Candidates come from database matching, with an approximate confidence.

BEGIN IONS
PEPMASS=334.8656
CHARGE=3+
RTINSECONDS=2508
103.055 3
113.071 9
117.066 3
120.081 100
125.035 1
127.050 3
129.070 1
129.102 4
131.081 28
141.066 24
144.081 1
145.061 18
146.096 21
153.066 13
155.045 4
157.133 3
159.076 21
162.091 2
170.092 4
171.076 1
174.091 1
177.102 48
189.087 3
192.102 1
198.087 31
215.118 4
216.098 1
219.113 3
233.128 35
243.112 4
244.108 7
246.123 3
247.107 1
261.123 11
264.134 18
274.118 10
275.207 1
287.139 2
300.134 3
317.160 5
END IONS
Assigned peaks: no assignments
Best hit: unknown

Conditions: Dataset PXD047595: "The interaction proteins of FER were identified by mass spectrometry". This sample is of Arabidopsis thaliana origin. Conditions of this sample: genotype: FER-GFP transgenic; treatment: FER-GFP pull-down. Enzyme: trypsin. Which instrument and fragmentation? Q Exactive Plus and HCD.